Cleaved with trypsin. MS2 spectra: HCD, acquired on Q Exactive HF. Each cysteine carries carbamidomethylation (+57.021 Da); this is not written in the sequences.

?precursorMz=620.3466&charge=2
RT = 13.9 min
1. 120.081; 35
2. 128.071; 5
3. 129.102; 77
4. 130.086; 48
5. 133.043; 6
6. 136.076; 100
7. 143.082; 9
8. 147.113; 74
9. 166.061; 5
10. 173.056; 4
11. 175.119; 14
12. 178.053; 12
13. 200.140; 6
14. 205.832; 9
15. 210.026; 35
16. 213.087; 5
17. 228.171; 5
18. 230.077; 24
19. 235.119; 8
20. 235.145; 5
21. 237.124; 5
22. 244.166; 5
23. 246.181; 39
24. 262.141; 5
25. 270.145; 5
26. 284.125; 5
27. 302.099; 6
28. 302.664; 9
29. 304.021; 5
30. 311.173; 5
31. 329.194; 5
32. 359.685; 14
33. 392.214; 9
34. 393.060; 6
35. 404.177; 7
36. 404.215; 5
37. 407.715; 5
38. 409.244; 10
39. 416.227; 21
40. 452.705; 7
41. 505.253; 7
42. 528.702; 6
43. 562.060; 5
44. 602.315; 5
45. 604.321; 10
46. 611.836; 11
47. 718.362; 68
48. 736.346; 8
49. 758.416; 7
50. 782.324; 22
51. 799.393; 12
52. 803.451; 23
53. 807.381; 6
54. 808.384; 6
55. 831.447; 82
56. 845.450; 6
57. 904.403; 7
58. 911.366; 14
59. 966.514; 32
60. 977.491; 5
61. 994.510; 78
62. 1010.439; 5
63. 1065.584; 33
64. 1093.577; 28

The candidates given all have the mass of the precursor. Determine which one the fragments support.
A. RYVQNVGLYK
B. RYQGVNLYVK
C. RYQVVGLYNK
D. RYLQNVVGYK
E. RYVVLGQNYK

B, peptide RYQGVNLYVK.

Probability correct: 99%
Fragment assignments: 129.102 is y1-H2O; 130.086 is y1-NH3; 136.076 is immonium Y; 147.113 is y1; 228.171 is y2-H2O; 246.181 is y2; 302.664 is b5 2+; 359.685 is b6 2+; 392.214 is y3-NH3; 407.715 is b7-NH3 2+; 409.244 is y3; 416.227 is b7 2+; 505.253 is b4; 604.321 is b5; 611.836 is parent-NH3 2+; 718.362 is b6; 803.451 is a7; 831.447 is b7; 966.514 is a8; 977.491 is b8-NH3; 994.510 is b8; 1065.584 is a9; 1093.577 is b9